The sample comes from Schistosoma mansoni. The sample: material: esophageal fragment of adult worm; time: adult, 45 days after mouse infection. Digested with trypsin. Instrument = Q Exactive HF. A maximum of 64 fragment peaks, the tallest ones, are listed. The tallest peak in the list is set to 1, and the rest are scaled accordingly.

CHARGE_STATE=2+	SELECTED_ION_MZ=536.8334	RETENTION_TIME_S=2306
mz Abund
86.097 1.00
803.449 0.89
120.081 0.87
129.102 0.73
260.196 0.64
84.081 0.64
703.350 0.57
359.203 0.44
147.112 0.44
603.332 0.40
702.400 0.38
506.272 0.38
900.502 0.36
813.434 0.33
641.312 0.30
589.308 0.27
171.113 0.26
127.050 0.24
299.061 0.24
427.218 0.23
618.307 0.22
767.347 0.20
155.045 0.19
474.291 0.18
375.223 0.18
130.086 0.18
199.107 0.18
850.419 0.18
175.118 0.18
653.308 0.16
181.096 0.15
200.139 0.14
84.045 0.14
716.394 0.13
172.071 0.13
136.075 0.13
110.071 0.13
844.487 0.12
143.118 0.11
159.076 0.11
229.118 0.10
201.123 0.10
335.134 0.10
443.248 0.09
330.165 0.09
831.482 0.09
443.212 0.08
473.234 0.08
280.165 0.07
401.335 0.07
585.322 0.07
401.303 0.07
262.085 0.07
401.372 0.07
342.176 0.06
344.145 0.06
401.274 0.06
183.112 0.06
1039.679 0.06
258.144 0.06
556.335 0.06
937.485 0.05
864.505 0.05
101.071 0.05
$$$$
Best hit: no peptide assigned
Neutral mass: 1071.652 Da
A peptide near this m/z would explain some peaks: GNPTVEVDLK, charge 2, m/z 536.29; its peaks: y1 147.112, b2 172.071, y2 260.196, y3 375.223, y4 474.291, y5 603.332, y6 702.400, y7 803.449, y8 900.502